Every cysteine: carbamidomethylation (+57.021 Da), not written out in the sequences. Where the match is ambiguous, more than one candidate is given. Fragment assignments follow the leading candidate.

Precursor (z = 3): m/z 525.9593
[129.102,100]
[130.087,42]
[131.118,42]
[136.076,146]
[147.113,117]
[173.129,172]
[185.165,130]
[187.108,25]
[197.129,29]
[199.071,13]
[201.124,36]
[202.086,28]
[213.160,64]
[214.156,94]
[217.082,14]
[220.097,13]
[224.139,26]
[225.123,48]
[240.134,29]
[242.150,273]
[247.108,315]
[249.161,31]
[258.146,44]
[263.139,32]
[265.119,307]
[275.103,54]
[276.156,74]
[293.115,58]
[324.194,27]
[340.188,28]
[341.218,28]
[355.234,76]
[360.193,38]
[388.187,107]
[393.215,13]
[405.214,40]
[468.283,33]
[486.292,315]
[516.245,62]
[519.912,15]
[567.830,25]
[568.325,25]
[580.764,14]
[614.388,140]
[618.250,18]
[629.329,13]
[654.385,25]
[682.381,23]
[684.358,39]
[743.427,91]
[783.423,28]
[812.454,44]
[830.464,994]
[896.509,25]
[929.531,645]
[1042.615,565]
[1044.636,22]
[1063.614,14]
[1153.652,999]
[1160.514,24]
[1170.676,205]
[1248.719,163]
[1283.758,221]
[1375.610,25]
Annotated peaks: 129.102 y1-H2O; 130.087 y1-NH3; 136.076 imm Y; 147.113 y1; 185.165 int(LV-CO); 187.108 int(VS); 199.071 int(SE-H2O); 213.160 int(LV); 214.156 int(LQ-CO); 217.082 int(SE); 242.150 int(LQ); 258.146 y2-H2O; 265.119 a2; 275.103 b2-H2O; 276.156 y2; 293.115 b2; 340.188 int(PIE); 341.218 int(QLV); 355.234 int(LQL); 388.187 b3-H2O; 405.214 int(YLQ); 468.283 y4-H2O; 486.292 y4; 516.245 b4-H2O; 614.388 y5; 629.329 b5-H2O; 743.427 y6; 812.454 y7-H2O; 830.464 y7; 929.531 y8; 1042.615 y9; 1153.652 y10-NH3; 1170.676 y10; 1283.758 y11
Leading candidate: EYLQLVSEKPIEK
Probability correct: 0.99
Calculated mass: 1574.8556 Da | Precursor error: +0.3 ppm | Cleavages seen: 10 of 12 | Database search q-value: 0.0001 | From protein: Nesprin-1-like isoform X1 (LOC113497210, A0A7E5VVT2) | Residues: 10570-10582 | Taxon: Trichoplusia ni | Neutral mass: 1574.856 Da | Residues the ladder does not order: E1-Y2, P10-I11

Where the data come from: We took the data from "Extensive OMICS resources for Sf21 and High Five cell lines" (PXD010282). The study's record names Spodoptera frugiperda and Trichoplusia ni. Proteolytic enzyme: trypsin. Charge deconvolution was applied to those fragments whose charge was readable.